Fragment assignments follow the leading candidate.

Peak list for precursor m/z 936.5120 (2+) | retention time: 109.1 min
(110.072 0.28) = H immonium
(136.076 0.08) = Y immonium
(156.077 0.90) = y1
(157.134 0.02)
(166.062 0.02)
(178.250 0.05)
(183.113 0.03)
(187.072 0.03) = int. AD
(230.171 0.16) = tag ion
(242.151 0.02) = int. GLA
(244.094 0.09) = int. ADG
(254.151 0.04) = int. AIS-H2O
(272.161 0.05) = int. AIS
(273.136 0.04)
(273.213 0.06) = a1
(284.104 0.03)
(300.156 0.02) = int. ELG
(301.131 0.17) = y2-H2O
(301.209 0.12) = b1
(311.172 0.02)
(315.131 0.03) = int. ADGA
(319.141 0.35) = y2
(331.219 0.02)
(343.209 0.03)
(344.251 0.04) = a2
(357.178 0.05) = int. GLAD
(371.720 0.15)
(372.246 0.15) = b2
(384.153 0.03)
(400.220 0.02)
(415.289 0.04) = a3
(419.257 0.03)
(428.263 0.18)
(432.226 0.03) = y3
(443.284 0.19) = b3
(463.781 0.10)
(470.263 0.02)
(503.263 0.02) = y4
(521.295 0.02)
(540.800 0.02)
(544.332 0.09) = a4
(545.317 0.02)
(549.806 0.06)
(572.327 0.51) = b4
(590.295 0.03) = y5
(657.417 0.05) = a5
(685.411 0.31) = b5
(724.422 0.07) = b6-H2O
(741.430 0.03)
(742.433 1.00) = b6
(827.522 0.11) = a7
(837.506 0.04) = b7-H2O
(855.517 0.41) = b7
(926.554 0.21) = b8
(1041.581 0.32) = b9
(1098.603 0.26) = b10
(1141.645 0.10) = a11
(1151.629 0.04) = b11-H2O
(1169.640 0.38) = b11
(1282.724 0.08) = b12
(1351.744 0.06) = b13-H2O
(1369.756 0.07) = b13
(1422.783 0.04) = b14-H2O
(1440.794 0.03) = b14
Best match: [+229.1629]-AAAELGLADGAISAIYH
Posterior probability: 99%
Chemical formula: C81[13C]4H135N20[15N]O26; Calculated monoisotopic mass: 1870.9992 Da; From protein: Basic membrane lipoprotein (Dhaf_2259, B8FSS9); Location: 202-218; Species: Desulfitobacterium hafniense; Neutral mass: 1871.009 Da; Order not shown by the fragments: none

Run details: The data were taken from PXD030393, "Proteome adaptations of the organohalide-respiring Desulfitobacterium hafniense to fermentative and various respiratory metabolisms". Source species: Desulfitobacterium hafniense DCB-2. Experimental condition: strain: DCB-2; material: cells; extract: OFF-Gel peptide fraction; fraction: 01. Digestion of the proteins employed trypsin. How were the spectra acquired? On Orbitrap Fusion Lumos, using HCD.